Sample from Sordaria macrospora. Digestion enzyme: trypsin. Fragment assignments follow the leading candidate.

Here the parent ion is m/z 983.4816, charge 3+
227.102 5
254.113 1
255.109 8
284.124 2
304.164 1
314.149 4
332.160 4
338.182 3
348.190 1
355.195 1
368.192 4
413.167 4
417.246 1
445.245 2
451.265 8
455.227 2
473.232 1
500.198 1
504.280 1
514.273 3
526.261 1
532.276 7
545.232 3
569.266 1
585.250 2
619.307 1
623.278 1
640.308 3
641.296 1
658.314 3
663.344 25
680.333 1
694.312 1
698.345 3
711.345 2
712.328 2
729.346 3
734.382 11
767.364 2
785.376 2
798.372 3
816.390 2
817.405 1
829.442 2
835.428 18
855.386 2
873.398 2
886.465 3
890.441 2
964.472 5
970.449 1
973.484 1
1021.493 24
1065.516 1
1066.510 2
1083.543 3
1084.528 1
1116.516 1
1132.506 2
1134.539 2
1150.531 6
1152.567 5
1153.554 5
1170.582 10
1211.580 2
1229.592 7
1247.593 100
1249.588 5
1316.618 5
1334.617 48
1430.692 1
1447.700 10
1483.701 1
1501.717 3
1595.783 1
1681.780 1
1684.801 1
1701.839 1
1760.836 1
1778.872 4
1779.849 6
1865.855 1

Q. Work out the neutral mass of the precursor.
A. The neutral mass is 2947.423 Da, from (m/z − 1.00728) × 3.

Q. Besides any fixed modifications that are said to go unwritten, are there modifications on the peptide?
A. No modification to report.

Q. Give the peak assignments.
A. 338.182 y(2); 451.265 y(3); 663.344 y(5); 734.382 y(6); 835.428 y(7); 964.472 y(8); 1021.493 y(9); 1150.531 y(10); 1247.593 y(11); 1334.617 y(12); 1447.700 y(13); 1681.780 y(15); 1778.872 y(16); 1865.855 y(17); 473.232 b(5); 658.314 b(8); 729.346 b(9); 816.390 b(10); 873.398 b(11); 970.449 b(12); 1083.543 b(13); 1170.582 b(14); 1501.717 b(17); 1701.839 b(19); 817.405 y(7)-H2O; 1132.506 y(10)-H2O; 1229.592 y(11)-H2O; 1316.618 y(12)-H2O; 1430.692 y(13)-NH3; 1760.836 y(16)-H2O; 255.109 b(3)-H2O; 368.192 b(4)-H2O; 455.227 b(5)-H2O; 569.266 b(7)-H2O; 640.308 b(8)-H2O; 641.296 b(8)-NH3; 711.345 b(9)-H2O; 712.328 b(9)-NH3; 798.372 b(10)-H2O; 855.386 b(11)-H2O; 1065.516 b(13)-H2O; 1066.510 b(13)-NH3; 1152.567 b(14)-H2O; 1153.554 b(14)-NH3; 1483.701 b(17)-H2O; 1684.801 b(19)-NH3; 227.102 internal PE; 284.124 internal PEG; 314.149 internal PSF-H2O; 332.160 internal PSF; 348.190 internal SFL; 355.195 internal SGPL; 413.167 internal PEGE; 445.245 internal PSFL; 532.276 internal PSFLS; 585.250 internal PEGETA

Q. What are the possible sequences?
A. NASISGGAASGPLSPSFLSPEGETAPDIYR (confidence 0.99)

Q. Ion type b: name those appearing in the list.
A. b5, b8, b9, b10, b11, b12, b13, b14, b17 and b19.

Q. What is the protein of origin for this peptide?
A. M protein repeat protein (SMACR_04017, A0A8S8ZKF5), residues 129 to 158.